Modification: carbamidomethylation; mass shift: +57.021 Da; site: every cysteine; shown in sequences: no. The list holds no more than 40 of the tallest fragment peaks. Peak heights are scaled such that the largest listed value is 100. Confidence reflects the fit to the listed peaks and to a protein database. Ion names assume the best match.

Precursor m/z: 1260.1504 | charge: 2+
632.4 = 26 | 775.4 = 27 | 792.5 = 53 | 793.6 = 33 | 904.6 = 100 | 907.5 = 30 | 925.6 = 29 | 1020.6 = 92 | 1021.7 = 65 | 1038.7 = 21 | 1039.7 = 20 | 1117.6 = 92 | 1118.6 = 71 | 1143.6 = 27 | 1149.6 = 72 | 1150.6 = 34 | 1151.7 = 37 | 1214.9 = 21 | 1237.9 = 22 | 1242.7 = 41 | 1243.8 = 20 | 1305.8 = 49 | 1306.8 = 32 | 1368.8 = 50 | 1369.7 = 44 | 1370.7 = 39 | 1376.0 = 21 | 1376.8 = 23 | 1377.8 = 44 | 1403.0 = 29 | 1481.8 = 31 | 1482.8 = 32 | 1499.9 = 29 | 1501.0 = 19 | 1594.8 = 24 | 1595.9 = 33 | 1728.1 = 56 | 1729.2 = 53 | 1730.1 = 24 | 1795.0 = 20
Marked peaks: 1020.6: y8, 1117.6: y9, 1118.6: y9+i, 1021.7: y8+i, 1728.1: b16, 1729.2: b16+i, 792.5: y6, 1368.8: y11, 1369.7: y11+i, 1151.7: b11, 793.6: y6+i, 1482.8: y12+i, 1481.8: y12, 907.5: y7, 1499.9: b14, 1403.0: b13, 925.6: b9, 775.4: y6-NH3, 632.4: y5, 1594.8: y13, 1237.9: a12, 1038.7: b10, 1501.0: b14+i
Putative IDs:
1. SQAGILELLLINHPLDCPICDK - 90%
Modifications: only the fixed ones | Elemental formula: C110H183N29O34S2 | Theoretical neutral mass: 2518.2924 Da | Precursor error: -2.4 ppm | Matched intensity: 61% | Protein: NADH-quinone oxidoreductase subunit G (H641_05908, U1GHT9) | Precursor neutral mass: 2518.286 Da

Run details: Material from Cutibacterium granulosum DSM 20700 was analysed. Digestion of the proteins employed trypsin. Precursors were fragmented using CID; instrument: Orbitrap Fusion Lumos. Expect fragment mass errors of up to 0.5 m/z.